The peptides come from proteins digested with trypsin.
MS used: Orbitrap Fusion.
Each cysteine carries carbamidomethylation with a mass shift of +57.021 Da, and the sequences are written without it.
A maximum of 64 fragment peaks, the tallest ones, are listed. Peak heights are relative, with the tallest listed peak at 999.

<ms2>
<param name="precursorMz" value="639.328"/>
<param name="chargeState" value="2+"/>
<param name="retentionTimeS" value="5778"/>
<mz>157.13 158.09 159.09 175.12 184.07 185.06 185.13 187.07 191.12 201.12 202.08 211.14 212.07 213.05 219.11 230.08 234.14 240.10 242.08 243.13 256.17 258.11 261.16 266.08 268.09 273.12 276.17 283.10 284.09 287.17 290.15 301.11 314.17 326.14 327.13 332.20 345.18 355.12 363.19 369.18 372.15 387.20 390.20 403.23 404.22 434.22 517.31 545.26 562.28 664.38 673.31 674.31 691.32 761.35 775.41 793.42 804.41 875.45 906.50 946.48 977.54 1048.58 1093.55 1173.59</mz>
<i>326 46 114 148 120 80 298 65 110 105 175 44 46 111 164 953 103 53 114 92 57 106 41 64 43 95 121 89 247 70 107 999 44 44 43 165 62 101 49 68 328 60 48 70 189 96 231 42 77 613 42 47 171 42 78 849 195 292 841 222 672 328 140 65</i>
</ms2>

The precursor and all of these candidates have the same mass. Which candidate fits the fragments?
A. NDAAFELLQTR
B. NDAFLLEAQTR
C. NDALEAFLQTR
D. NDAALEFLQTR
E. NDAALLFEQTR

D

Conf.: 0.99
Peaks accounted for: 175.12 y1, 276.17 y2, 404.22 y3, 517.31 y4, 664.38 y5, 793.42 y6, 906.50 y7, 977.54 y8, 1048.58 y9, 230.08 b2, 301.11 b3, 372.15 b4, 761.35 b7, 158.09 y1-NH3, 387.20 y3-NH3, 775.41 y6-H2O, 212.07 b2-H2O, 213.05 b2-NH3, 283.10 b3-H2O, 284.09 b3-NH3, 355.12 b4-NH3, 202.08 a2, 273.12 a3, 157.13 internal-AL-CO, 185.13 internal-AL, 187.07 internal-DA, 243.13 internal-LE, 256.17 internal-AAL, 258.11 internal-DAA, 261.16 internal-FL, 314.17 internal-ALE, 390.20 internal-LEF